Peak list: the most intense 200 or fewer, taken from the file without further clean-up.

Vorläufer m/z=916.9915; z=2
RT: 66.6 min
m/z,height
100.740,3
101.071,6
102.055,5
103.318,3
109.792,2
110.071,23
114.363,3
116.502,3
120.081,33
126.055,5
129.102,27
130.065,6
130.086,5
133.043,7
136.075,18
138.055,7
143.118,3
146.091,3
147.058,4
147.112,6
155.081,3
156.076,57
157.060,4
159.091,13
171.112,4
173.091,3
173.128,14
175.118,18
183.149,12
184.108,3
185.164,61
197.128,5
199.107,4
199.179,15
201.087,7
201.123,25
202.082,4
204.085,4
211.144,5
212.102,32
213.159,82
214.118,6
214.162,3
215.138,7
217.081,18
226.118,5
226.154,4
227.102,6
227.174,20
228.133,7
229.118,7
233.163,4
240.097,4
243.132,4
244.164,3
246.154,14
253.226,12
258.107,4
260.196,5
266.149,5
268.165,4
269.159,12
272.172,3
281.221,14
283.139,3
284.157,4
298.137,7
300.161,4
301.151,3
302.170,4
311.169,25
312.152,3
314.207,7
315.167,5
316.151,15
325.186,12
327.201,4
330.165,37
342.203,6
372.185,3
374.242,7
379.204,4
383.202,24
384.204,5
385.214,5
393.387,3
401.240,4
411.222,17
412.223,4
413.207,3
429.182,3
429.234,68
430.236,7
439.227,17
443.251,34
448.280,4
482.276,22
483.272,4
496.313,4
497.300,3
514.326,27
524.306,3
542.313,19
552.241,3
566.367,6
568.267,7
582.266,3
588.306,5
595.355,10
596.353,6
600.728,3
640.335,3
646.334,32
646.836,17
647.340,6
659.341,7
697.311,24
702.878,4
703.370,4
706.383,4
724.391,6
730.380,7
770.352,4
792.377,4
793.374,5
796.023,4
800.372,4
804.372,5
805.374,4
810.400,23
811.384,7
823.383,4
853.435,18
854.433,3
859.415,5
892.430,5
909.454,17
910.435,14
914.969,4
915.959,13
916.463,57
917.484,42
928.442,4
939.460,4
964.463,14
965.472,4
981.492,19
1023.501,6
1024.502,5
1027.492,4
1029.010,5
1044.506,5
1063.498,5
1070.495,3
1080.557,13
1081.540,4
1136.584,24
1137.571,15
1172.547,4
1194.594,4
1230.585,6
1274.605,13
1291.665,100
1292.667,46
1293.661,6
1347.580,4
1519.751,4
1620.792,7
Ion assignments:
y1 +H 156.08
y2 +I 269.16
y3 +N 383.20
y4 +V 482.28
y5 +I 595.36
y6 +E 724.39
y7 +E 853.44
y8 +Q 981.49
y9 +V 1080.56
y10 +N 1194.59
y11 +P 1291.67
y11++ 646.33
y12++ +L 702.88
y13 +D 1519.75
y14 +T 1620.79
b2 +LV 213.16
b3 +T 314.21
b4 +D 429.23
b5 +L 542.31
y6-H2O 706.38
y8-NH3 964.46
b4-H2O 411.22
b5-H2O 524.31
a2 185.16
a4 401.24
a5 514.33
internal-VT-CO 173.13
internal-LP-CO 183.15
internal-PN-CO 184.11
internal-VT 201.12
internal-LP 211.14
internal-PN 212.10
internal-NV 214.12
internal-EI-CO 215.14
internal-TD 217.08
internal-VQ 228.13
internal-DL 229.12
internal-QE-H2O 240.10
internal-EI 243.13
internal-QE 258.11
internal-VTD-H2O 298.14
internal-PNV 311.17
internal-TDL-H2O 312.15
internal-VTD 316.15
internal-LPN 325.19
internal-IVN 327.20
internal-TDL 330.17
internal-EIV 342.20
internal-PNVQ 439.23
internal-PNVQE 568.27
internal-PNVQEE 697.31
immonium Q 101.07
immonium E 102.06
immonium H 110.07
b2 iso1 214.16
y3 iso1 384.20
b4-H2O iso1 412.22
b4 iso1 430.24
y11++ iso1 646.84
y11++ iso2 647.34
y7 iso1 854.43
y8-NH3 iso1 965.47
y11 iso1 1292.67
y11 iso2 1293.66
Matches:
  LVTDLPNVQEEIVNIH 99%
Error: +0.3 ppm; Intensity explained: 58%; Protein: Cysteine-rich secretory protein 1 (CRISP1, P54107); Position in protein: 33-48; Organism: Homo sapiens; Order taken from the database: L1-V2

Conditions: Source species: Homo sapiens. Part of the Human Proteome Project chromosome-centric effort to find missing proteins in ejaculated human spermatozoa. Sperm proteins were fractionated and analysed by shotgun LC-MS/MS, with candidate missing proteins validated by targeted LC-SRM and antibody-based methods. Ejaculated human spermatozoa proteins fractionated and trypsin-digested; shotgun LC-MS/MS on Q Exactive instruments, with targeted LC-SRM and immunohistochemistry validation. Sample details: material: ejaculated spermatozoa. The experiment used HCD for fragmentation.